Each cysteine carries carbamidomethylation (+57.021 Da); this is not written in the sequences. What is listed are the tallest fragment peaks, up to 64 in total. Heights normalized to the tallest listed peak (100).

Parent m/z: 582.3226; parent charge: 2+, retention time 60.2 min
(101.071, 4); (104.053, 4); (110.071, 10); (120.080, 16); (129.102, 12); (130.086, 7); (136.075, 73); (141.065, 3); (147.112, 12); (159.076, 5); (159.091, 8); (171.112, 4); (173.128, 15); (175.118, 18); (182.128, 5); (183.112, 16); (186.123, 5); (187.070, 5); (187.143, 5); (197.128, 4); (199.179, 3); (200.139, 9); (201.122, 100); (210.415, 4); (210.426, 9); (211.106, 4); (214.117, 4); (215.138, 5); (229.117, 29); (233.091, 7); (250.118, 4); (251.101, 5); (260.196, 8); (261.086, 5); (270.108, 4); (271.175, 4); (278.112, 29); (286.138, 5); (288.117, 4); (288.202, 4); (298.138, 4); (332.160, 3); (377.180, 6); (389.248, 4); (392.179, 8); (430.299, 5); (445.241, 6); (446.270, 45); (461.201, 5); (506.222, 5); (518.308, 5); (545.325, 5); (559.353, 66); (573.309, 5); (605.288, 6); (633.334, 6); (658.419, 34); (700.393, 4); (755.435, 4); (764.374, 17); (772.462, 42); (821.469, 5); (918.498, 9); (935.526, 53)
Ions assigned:
y1 +R	175.118
y2 +I	288.202
y3 +T	389.248
y4 +G	446.270
y5 +I	559.353
y6 +V	658.419
y7 +N	772.462
y8 +Y	935.526
b2 +DI	229.117
b3 +Y	392.179
b4 +N	506.222
b5 +V	605.288
y2-17	271.175
y7-17	755.435
y8-17	918.498
b2-18	211.106
a2	201.122
int GT-18	141.065
int GT	159.076
int IG	171.112
int NV-28	186.123
int TI-28	187.143
int TI-18	197.128
int NV	214.117
int TI	215.138
int YN-28	250.118
int YN	278.112
int YNV	377.180
imm. Y	136.075
Candidate sequences: {"DIYNVIGTIR": 0.99}
Chemical formula: C52H86N14O16; Theoretical neutral mass: 1162.6346 Da; Matched intensity: 71%; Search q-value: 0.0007; Observed mass: 1162.631 Da

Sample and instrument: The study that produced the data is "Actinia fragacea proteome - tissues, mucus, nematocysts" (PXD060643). The sample was taken from Actinia fragacea. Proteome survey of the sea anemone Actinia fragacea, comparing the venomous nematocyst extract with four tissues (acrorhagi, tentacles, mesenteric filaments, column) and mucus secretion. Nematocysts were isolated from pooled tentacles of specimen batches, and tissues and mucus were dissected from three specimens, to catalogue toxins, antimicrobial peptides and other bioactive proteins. Recorded for this sample: extract: SDT buffer protein extract, trypsin digest. Enzyme used for proteolysis: trypsin. Instrument: Q Exactive HF, HCD.